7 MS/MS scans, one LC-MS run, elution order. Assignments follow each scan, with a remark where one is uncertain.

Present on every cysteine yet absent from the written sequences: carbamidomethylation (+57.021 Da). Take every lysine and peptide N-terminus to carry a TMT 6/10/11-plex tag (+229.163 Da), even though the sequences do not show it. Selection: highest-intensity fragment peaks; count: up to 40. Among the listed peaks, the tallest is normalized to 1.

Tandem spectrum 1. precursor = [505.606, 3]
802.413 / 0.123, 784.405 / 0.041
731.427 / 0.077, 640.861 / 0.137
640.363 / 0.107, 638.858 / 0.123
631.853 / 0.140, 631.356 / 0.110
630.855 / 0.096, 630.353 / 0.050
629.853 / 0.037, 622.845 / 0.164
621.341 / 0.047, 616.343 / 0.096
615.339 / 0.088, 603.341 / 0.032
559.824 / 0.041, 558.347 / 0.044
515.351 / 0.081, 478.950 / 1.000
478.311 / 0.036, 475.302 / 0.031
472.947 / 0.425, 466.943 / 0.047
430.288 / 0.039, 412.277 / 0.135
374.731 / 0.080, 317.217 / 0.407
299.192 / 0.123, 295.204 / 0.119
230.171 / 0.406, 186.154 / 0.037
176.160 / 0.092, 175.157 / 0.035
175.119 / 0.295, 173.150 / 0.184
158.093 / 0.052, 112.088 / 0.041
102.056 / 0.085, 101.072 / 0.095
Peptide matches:
#1 S[+79.9663]IQEDTKR | secure, 99%
Matched intensity: 42% | Source protein: EH domain-binding protein 1 (Ehbp1, Q69ZW3) | Precursor neutral mass: 1513.796 Da
Identified fragments: p-98^3 472.947; y3^2 317.217; cleaved tag 230.171; y1 175.119; b2-98 412.277; Imm-Q 101.072; Imm-E 102.056; y2-17 515.351; y4^2 374.731; y4-17 731.427; y1-17 158.093; y7^2 559.824; b5-98 784.405; Imm-R-17 112.088

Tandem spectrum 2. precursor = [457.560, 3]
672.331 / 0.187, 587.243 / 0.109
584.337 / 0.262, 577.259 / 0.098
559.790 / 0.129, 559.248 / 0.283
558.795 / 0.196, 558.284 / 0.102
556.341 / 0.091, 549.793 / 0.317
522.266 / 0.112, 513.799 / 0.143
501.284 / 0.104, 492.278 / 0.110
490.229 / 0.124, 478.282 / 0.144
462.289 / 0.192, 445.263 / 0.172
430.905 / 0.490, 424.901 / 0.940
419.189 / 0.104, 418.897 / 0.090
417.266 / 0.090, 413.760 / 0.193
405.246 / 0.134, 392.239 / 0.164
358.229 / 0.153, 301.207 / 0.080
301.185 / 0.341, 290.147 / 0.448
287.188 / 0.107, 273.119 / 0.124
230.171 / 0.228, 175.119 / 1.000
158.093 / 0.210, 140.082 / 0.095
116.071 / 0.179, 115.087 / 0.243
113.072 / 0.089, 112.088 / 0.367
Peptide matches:
#1 AGSRLS[+79.9663]AEDR | secure, 99%
Matched intensity: 65% | Source protein: Syntaxin-12 (Stx12, Q9ER00) | Precursor neutral mass: 1369.658 Da
Identified fragments: y1 175.119; p-98^3 424.901; y2 290.147; Imm-R-17 112.088; b4^2 301.185; b9-98^2 549.793; y5-98 559.248; b4-17 584.337; cleaved tag 230.171; y1-17 158.093; y6-98 672.331; b3 445.263; b6-98^2 392.239; b2 358.229; y4 490.229; y2-17 273.119; b8-98^2 492.278; y3 419.189; a3 417.266; b1 301.207

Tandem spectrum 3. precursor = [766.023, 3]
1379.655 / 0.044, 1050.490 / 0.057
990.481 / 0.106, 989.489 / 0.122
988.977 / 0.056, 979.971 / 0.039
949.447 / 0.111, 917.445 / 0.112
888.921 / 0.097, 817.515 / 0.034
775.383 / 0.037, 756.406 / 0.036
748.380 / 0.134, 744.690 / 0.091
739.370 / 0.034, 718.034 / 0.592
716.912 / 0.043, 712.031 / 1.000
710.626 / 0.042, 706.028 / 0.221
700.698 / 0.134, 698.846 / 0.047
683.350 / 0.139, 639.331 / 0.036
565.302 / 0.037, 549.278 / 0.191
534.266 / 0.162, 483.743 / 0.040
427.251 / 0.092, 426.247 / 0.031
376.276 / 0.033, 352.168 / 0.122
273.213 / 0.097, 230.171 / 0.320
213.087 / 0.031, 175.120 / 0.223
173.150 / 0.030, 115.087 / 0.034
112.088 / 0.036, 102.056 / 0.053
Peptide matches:
#1 AGS[+79.9663]M[+15.9949]EVLSETSSSRPGGYR | probable, 90%
Matched intensity: 36% | Source protein: Inositol hexakisphosphate and diphosphoinositol-pentakisphosphate kinase 1 (Ppip5k1, A2ARP1) | Precursor neutral mass: 2295.047 Da
Identified fragments: cleaved tag 230.171; y1 175.120; y5 549.278; y10^2 534.266; y14^2 748.380; y9-17 949.447; a1 273.213; b3-98 427.251; p-64^3 744.690; y10-17 1050.490; Imm-E 102.056; y13^2 698.846; y13-17 1379.655; y9^2 483.743; y7-17 775.383; Imm-R-17 112.088; y14-18^2 739.370

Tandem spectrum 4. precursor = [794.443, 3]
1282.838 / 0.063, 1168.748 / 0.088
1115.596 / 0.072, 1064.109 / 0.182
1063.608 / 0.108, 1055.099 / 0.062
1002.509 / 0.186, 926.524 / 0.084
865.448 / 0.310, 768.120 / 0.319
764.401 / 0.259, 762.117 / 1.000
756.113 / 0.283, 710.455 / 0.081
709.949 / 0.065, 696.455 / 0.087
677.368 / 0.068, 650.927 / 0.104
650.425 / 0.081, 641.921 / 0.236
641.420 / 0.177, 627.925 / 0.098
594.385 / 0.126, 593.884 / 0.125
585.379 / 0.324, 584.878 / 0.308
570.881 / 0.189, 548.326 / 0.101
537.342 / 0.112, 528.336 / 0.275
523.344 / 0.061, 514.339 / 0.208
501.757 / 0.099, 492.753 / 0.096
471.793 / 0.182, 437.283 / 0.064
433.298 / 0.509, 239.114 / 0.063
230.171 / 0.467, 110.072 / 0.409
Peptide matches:
#1 GTQKS[+79.9663]IIIHTSEDGK | probable, 95%
Matched intensity: 57% | Source protein: Cannabinoid receptor 1 (Cnr1, P47746) | Precursor neutral mass: 2380.307 Da
Identified fragments: y2 433.298; cleaved tag 230.171; Imm-H 110.072; b7-98^2 13C 585.379; y6 865.448; b7-98^2 584.878; b6-98^2 528.336; y5 764.401; b8-98^2 13C 641.921; y7 1002.509; b5-98^2 471.793; b8-98^2 641.420; y3 548.326; y7^2 501.757; y7-18^2 492.753; b7-98 1168.748; b9-98^2 13C 710.455; y8 1115.596; y4 677.368; b9-98^2 709.949; b4^2 437.283; int HT 239.114

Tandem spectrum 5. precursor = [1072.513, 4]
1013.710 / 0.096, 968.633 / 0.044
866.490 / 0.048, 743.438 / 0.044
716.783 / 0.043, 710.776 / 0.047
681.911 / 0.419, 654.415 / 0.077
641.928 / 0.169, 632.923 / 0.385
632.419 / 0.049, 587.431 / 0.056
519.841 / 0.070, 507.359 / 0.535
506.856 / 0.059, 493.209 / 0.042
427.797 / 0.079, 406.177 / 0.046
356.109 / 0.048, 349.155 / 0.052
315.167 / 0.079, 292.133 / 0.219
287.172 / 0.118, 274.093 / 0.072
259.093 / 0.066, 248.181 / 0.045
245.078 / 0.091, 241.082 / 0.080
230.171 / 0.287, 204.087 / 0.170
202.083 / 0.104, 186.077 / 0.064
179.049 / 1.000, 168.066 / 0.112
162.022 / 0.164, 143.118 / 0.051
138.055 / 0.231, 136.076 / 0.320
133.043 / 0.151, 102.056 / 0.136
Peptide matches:
#1 KKS[+79.9663]PAT[+79.9663]PQAKPDGAAGM[+15.9949]AAEEEEDEYSGGLC | uncertain, 45%
#2 KKS[+79.9663]PATPQAKPDGAAGM[+15.9949]AAEEEEDEY[+79.9663]SGGLC | outside chance, 35%
#3 KKS[+79.9663]PATPQAKPDGAAGM[+15.9949]AAEEEEDEYS[+79.9663]GGLC | outside chance, 10%
Source protein: Gamma-soluble NSF attachment protein (Napg, Q9CWZ7) | Precursor neutral mass: 4286.023 Da
Identified fragments, taking the likeliest candidate: y1 179.049; b3-98^2 507.359; b6-98^2 681.911; Imm-Y 136.076; cleaved tag 230.171; y2 292.133; Imm-C(cam) 133.043; Imm-E 102.056; int SGG 202.083; b3-98 1013.710; int ED 245.078; int EE-18 241.082; int SGGL 315.167; int PQAK 654.415; int EE 259.093; b1 587.431; y3 349.155; y4 406.177; y5 493.209

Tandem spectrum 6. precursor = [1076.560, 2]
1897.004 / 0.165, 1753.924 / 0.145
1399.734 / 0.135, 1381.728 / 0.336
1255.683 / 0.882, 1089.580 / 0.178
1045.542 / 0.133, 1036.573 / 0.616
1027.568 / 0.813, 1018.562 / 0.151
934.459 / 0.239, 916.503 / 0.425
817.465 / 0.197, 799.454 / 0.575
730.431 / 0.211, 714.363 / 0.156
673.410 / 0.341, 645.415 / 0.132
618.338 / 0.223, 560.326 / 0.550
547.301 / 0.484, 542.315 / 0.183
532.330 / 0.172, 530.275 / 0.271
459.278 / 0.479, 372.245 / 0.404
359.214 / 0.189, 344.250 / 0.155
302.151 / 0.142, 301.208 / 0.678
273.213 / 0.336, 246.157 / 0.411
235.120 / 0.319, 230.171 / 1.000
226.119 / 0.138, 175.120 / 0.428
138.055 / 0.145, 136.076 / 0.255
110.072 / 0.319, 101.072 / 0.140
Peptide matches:
#1 AASTLGS[+79.9663]PLEAQVAPGFAR | secure, 99%
Matched intensity: 77% | Source protein: Brain-enriched guanylate kinase-associated protein (Begain, Q68EF6) | Precursor neutral mass: 2151.105 Da
Identified fragments: cleaved tag 230.171; y12 1255.683; p-98^2 1027.568; b1 301.208; b7-98 799.454; b4 560.326; y5 547.301; b3 459.278; y1 175.120; y9 916.503; y2 246.157; b2 372.245; b5 673.410; y14-98 1381.728; a1 273.213; y5-17 530.275; y6 618.338; b6 730.431; b4-18 542.315; a4 532.330; a2 344.250; y18-98 1753.924; int PGF 302.151; Imm-Q 101.072; int APG 226.119; y10 1045.542; a5 645.415

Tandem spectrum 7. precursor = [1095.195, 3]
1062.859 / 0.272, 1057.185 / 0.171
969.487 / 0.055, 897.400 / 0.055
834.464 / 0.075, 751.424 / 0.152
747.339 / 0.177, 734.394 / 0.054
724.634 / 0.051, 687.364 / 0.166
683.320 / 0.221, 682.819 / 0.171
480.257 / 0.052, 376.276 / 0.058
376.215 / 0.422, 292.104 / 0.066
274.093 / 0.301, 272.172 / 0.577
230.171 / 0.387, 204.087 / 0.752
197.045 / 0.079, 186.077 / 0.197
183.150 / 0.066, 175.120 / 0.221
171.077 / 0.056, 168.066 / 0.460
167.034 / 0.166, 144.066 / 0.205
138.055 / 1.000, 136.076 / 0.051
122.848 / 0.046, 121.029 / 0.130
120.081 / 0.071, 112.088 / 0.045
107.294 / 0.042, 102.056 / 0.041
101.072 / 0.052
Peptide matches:
#1 GREDVSNFDDEFTSEAPILT[+79.9663]PPREPR | probable, 85%
#2 something else | outside chance, 15%
Matched intensity: 40% | Source protein: Serine/threonine-protein kinase N2 (Pkn2, Q8BWW9) | Precursor neutral mass: 3282.563 Da
Identified fragments: y2 272.172; y6^2 376.215; cleaved tag 230.171; y1 175.120; b10^2 13C 683.320; b11^2 747.339; b10^2 682.819; b4 687.364; y6 751.424; y7-98 834.464; Imm-F 120.081; y6-17 734.394; int PPRE 480.257; Imm-R-17 112.088; Imm-E 102.056

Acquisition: The sample derives from Mus musculus. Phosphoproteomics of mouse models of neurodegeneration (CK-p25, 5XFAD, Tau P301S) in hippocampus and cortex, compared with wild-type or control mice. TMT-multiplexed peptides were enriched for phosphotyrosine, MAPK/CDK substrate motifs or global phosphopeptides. The sample: method: TMT labelled, phosphopeptide enrichment, LC-MS/MS. Proteins were digested with trypsin. Frag. method: HCD.